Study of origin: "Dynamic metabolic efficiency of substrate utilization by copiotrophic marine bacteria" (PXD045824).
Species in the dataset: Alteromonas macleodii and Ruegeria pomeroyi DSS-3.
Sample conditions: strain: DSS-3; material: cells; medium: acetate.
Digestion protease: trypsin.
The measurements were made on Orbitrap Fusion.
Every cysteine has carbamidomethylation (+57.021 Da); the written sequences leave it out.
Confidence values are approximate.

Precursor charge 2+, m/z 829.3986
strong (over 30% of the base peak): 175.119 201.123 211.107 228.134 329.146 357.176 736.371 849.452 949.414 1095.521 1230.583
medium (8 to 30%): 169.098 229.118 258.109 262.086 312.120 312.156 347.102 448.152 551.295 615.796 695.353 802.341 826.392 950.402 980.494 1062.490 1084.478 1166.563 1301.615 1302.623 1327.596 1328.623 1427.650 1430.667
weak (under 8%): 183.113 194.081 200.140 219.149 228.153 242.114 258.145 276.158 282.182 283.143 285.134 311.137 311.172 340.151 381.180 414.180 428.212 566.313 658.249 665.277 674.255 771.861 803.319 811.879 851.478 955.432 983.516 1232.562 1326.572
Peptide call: VQEAPAIFHEMEEK
Reliability: almost certain, 99%
Runners-up: none close
PTMs: none
Chemical formula: C73H112N18O24S
Matched intensity: 46%
Species: Ruegeria pomeroyi
Neutral mass: 1656.783 Da
Order not fixed by the main ion series: V1-Q2, P5-A6, E10-E12, E13-K14
Fragment matches: 276.16 (y2), 665.28 (y5), 802.34 (y6), 949.41 (y7), 1062.49 (y8), 1230.58 (y10), 615.80 (y10 2+), 1301.62 (y11), 1430.67 (y12), 228.13 (b2), 357.18 (b3), 428.21 (b4), 258.15 (y2-H2O), 211.11 (b2-NH3), 340.15 (b3-NH3), 200.14 (a2), 282.18 (int(PAI)), 311.14 (int(QEA-H2O)), 329.15 (int(QEA)), 414.18 (int(FHE)), 695.35 (int(PAIFHE)), 1302.62 (y11 M+1)
Probable co-eluting peptide: EVTCADMIGQSAAFR, 2+, precursor 828.38. Ions: 175.12 (y1), 229.12 (b2), 551.30 (y5), 736.37 (y7), 849.45 (y8), 980.49 (y9), 1095.52 (y10), 1166.56 (y11), 1427.65 (y13)